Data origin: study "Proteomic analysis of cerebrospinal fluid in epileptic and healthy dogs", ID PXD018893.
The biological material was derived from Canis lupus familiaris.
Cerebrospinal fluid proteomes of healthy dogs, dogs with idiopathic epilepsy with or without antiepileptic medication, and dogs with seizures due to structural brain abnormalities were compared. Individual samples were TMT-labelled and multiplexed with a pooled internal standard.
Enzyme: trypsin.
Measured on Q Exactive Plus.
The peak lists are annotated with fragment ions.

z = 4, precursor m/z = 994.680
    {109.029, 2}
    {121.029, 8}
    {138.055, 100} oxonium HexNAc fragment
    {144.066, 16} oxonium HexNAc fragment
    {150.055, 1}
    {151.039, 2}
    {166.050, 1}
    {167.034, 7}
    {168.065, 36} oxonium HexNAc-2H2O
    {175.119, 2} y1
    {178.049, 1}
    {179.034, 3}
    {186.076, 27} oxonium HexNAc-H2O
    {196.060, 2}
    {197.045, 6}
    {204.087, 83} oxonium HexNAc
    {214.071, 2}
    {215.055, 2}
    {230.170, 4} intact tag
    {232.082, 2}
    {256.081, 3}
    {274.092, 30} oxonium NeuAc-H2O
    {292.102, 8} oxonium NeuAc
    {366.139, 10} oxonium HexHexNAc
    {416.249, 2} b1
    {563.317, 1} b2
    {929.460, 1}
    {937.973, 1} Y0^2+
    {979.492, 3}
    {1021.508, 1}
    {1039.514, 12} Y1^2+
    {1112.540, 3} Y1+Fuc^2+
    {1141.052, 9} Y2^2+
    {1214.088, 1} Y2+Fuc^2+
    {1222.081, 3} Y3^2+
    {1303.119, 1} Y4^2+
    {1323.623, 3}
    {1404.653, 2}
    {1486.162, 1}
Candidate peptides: {"(tmt)-WFTSGLASN(HexNAc5Hex4Fuc1NeuAc1)SSWFR": "90%"}
Modifications: a TMT 6/10/11-plex tag on the N-terminus and an N-glycan of composition HexNAc5Hex4Fuc1NeuAc1 on N9
Theoretical neutral mass: 3974.6929 Da
Share of listed intensity explained: 87%
Precursor neutral mass: 3974.691 Da
Stretches of unproven order: T3-F13